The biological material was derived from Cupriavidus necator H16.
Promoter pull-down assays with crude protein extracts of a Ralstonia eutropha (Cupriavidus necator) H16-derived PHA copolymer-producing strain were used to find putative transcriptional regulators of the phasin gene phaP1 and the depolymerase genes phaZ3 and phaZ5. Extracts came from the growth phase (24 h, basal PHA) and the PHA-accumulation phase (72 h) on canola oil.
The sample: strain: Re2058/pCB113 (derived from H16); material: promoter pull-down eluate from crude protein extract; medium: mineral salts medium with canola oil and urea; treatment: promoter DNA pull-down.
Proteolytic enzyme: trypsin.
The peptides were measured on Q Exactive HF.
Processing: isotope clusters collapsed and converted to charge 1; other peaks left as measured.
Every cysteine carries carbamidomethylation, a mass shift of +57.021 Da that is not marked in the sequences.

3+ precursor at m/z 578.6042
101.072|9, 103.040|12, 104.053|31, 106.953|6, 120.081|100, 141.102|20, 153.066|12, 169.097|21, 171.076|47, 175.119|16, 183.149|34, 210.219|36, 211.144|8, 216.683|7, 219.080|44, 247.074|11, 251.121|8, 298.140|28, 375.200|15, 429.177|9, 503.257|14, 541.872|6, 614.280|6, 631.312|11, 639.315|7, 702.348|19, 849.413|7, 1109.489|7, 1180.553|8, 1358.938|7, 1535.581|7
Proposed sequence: DMPIPAEMFAQQAER (99%)
Elemental formula: C74H116N20O24S2 | Monoisotopic mass: 1732.7913 Da | Error: -0.3 ppm | Explained intensity: 74% | Backbone bonds with an ion: 9 of 14 | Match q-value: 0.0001 | Source protein: Trigger factor (tig, Q0KBK5) | Position in protein: 344-358
Fragment matches: 101.072 [immonium Q], 104.053 [immonium M], 120.081 [immonium F], 141.102 [internal PA-CO], 169.097 [internal PA], 175.119 [y1], 183.149 [internal PI-CO], 211.144 [internal PI], 219.080 [a2], 247.074 [b2], 298.140 [internal PAE], 375.200 [y3], 429.177 [internal PAEM], 503.257 [y4], 614.280 [y5-NH3], 631.312 [y5], 639.315 [internal PIPAEM], 702.348 [y6], 849.413 [y7], 1109.489 [y9], 1180.553 [y10]